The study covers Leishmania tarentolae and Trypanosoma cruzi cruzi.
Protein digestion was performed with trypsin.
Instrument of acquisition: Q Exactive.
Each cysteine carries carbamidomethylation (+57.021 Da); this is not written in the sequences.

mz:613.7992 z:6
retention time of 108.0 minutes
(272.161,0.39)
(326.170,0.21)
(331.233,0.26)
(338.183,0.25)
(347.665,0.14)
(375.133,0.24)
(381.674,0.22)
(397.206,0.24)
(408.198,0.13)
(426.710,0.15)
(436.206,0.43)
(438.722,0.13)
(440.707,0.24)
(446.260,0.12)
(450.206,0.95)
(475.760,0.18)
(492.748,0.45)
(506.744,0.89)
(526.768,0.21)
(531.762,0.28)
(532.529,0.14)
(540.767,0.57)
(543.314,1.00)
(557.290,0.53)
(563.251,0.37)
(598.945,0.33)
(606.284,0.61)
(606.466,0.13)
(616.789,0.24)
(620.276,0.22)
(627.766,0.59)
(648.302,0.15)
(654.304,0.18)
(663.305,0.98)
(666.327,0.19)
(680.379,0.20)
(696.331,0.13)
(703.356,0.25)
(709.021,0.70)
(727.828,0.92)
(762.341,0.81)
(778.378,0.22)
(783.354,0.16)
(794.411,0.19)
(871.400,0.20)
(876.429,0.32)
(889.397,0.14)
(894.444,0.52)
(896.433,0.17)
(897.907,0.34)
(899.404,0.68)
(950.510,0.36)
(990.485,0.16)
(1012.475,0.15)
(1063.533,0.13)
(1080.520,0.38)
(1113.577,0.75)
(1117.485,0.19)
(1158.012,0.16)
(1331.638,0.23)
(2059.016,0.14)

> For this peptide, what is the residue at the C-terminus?
Lysine, symbol K.

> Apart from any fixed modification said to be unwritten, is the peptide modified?
No.

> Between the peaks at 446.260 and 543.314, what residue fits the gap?
gap=97.054; residue=proline (P); residue mass=97.053

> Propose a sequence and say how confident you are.
* SLHDRSPTWMNEVPETRYDHLYGVNHPDIAK | 0.99

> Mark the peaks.
331.233 y3
446.260 y4
543.314 y5
272.161 y5 2+
680.379 y6
794.411 y7
950.510 y9
475.760 y9 2+
1113.577 y10
557.290 y10 2+
709.021 y18 3+
338.183 b3
696.331 b6
397.206 b7 2+
894.444 b8
1080.520 b9
540.767 b9 2+
606.284 b10 2+
663.305 b11 2+
727.828 b12 2+
1158.012 b19 2+
876.429 b8-H2O
438.722 b8-H2O 2+
531.762 b9-H2O 2+
654.304 b11-H2O 2+
326.170 EVP internal
375.133 MNE internal
408.198 GVNH internal
762.341 PETRYD internal

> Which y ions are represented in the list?
y3, y4, y5, y6, y7, y9, y10 and y18.

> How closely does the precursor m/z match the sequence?
The calculated value is m/z 613.7986, and the resulting error is +0.9 ppm.